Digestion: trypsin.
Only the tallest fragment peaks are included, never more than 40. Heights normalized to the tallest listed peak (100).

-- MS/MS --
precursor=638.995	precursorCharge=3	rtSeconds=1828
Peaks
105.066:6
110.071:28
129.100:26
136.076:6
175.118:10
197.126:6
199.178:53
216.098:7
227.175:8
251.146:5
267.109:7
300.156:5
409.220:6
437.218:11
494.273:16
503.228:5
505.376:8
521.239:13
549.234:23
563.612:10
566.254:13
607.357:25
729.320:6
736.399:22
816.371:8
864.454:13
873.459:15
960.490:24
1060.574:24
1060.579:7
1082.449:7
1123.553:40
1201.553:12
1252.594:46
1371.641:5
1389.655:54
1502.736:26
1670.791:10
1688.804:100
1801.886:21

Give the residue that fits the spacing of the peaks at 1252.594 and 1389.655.
Observed difference: 137.061. Matching residue: histidine (H). Residue mass: 137.059.

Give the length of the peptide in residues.
The peptide has 16 residues.

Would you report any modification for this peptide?
No.

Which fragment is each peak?
175.118 (y1), 494.273 (y4), 607.357 (y5), 736.399 (y6), 873.459 (y7), 960.490 (y8), 1123.553 (y9), 1252.594 (y10), 1389.655 (y11), 1502.736 (y12), 1688.804 (y14), 1801.886 (y15), 227.175 (b2), 1371.641 (y11-H2O), 1670.791 (y14-H2O), 199.178 (a2), 267.109 (int(HE)), 300.156 (int(IGE)), 110.071 (imm. H), 136.076 (imm. Y)

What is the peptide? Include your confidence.
LIGELHEYSHELGYVR
ID confidence: secure, 99%

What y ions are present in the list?
y1, y4, y5, y6, y7, y8, y9, y10, y11, y12, y14 and y15.

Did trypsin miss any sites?
It has none.